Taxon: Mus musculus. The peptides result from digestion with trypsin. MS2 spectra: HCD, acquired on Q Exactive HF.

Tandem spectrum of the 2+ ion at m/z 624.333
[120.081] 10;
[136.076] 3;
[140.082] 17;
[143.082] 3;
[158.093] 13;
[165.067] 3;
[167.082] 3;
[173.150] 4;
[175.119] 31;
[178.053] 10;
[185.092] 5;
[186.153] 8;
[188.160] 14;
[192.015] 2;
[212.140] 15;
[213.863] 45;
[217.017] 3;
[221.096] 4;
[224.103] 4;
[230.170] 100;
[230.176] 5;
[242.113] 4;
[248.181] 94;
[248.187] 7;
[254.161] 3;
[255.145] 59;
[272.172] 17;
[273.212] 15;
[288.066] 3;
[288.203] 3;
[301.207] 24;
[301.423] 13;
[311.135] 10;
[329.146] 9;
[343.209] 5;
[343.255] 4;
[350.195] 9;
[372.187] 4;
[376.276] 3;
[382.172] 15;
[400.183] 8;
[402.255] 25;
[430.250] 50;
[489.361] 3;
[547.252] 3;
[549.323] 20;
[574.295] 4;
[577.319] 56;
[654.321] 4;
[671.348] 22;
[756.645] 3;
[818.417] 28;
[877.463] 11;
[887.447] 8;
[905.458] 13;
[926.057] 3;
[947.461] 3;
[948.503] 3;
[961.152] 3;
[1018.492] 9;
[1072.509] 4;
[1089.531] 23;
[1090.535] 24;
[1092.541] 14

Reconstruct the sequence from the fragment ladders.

The 2+ precursor at m/z 624.333 corresponds to a neutral mass of 1246.651 Da.

From a start of water plus a proton (19.018), the y ions read from the C-terminal end:
y1 175.119: +156.101 = R
y2 272.172: +97.053 = P
y3 343.209: +71.037 = A
y(n) 574.295: +231.086 = a mass that would fit A + C(+57.02)
y(n) 671.348: +97.053 = P
y(n) 947.461: +276.113 = a mass that would fit E + F
MH+ minus the last y ion: 300.20 = A with the terminal +229.16

b ions, from the N-terminus, starting at a proton (1.007):
b1 301.207: +300.200 = A with the terminal +229.16
b2 430.250: +129.043 = E
b3 577.319: +147.069 = F
b(n) 818.417: +241.098 = an unread stretch
b(n) 905.458: +87.041 = S
Spacing between the final b ion and MH+ minus water: 324.19 = an unread stretch

Joining the ladders at b 818.417 and y 574.295: 144.05 = a mass that would fit G + S

Partial sequence: [+229.1629]-AEFP[144.05]SAPR.

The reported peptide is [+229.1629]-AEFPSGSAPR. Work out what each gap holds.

144.05: SG, 144.053 by calculation
The whole peptide comes to 1246.651 Da, against 1246.651 measured.

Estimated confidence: very high
Fragment ions: 230.17 is intact tag, 255.15 is y2-NH3, 577.32 is b3, 430.25 is b2, 175.12 is y1, 818.42 is b6, 402.26 is a2, 301.21 is b1, 671.35 is y7, 549.32 is a3, 272.17 is y2, 273.21 is a1, 158.09 is y1-NH3, 905.46 is b7, 877.46 is a7, 120.08 is immonium F, 329.15 is internal PSGS, 887.45 is b7-H2O, 400.18 is internal PSGSA, 185.09 is internal PS, 343.21 is y3, 224.10 is internal PSG-H2O, 242.11 is internal PSG, 574.30 is y6, 654.32 is y7-NH3, 254.16 is y2-H2O, 947.46 is y9, 167.08 is internal PS-H2O